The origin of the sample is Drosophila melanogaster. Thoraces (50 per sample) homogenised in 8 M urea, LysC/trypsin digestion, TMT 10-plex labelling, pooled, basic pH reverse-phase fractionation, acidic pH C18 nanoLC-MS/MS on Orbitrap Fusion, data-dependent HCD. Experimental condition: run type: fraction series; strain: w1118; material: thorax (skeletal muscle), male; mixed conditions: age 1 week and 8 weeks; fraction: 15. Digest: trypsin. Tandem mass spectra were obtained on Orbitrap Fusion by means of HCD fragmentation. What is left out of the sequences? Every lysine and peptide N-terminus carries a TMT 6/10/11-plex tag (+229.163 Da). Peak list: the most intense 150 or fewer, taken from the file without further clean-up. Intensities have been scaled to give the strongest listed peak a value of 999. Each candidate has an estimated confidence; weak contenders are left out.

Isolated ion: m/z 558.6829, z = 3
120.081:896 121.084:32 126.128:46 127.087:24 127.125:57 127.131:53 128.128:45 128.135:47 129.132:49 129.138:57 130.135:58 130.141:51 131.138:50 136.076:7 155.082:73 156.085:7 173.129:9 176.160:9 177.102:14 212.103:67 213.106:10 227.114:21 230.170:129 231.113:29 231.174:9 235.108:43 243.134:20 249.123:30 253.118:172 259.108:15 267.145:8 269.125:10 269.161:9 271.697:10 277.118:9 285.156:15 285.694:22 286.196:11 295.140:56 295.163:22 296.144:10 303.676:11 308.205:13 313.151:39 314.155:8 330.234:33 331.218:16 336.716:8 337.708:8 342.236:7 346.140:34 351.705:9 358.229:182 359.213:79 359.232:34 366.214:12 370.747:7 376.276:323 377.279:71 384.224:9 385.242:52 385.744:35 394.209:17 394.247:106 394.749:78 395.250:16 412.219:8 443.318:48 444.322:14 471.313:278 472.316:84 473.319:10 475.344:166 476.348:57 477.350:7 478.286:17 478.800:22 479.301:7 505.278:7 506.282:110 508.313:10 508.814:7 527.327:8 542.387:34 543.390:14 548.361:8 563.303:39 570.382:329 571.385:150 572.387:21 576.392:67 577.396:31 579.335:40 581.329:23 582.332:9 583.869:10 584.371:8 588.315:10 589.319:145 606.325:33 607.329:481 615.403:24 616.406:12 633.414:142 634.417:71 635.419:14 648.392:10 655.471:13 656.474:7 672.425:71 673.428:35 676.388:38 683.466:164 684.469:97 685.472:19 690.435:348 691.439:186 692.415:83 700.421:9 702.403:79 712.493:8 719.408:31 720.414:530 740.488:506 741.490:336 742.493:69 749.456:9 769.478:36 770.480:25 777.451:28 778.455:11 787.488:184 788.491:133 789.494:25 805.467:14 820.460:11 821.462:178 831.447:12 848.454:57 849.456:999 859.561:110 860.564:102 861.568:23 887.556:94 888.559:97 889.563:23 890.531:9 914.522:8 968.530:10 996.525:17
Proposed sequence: QIVLGFPGGTVK, 0.99
Modifications: only the fixed ones | Chemical formula: C73[13C]8H134N16[15N]2O19 | Calculated mass: 1673.0282 Da | Intensity explained: 64% | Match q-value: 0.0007 | From protein: Nuclear pore complex protein Nup214 (Nup214, Q9W1X4) | Protein positions: 194-205 | Species: Drosophila melanogaster | Order not fixed by the main ion series: none
Interpreted peaks:
y1 376.28
y2 475.34
y3 576.39
y4 633.41
y5 690.44
y6 787.49
y6 2+ 394.25
b1 358.23
b2 471.31
b3 570.38
b4 683.47
b5 740.49
b6 887.56
y4-H2O 615.40
y4-H2O 2+ 308.21
y5-H2O 672.43
y5-H2O 2+ 336.72
y6-H2O 769.48
y6-H2O 2+ 385.24
a1 330.23
a2 443.32
a3 542.39
a4 655.47
a5 712.49
a6 859.56
PG-CO internal 127.09
PG internal 155.08
PGG internal 212.10
PGGT internal 313.15
PGGTV internal 412.22
imm F 120.08
tag ion 230.17
reporter 126.13
reporter 127.13
reporter 127.13
reporter 128.13
reporter 128.14
reporter 129.13
reporter 129.14
reporter 130.14
reporter 130.14
reporter 131.14
imm F iso1 121.08
PG internal iso1 156.09
PGG internal iso1 213.11
tag ion iso1 231.17
PGGT internal iso1 314.16
b1 iso1 359.23
y1 iso1 377.28
y6-H2O 2+ iso1 385.74
y6 2+ iso1 394.75
y6 2+ iso2 395.25
a2 iso1 444.32
b2 iso1 472.32
b2 iso2 473.32
y2 iso1 476.35
y2 iso2 477.35
a3 iso1 543.39
b3 iso1 571.39
b3 iso2 572.39
y3 iso1 577.40
y4-H2O iso1 616.41
y4 iso1 634.42
y4 iso2 635.42
a4 iso1 656.47
y5-H2O iso1 673.43
b4 iso1 684.47
b4 iso2 685.47
y5 iso1 691.44
b5 iso1 741.49
b5 iso2 742.49
y6-H2O iso1 770.48
y6 iso1 788.49
y6 iso2 789.49
a6 iso1 860.56
a6 iso2 861.57
b6 iso1 888.56
b6 iso2 889.56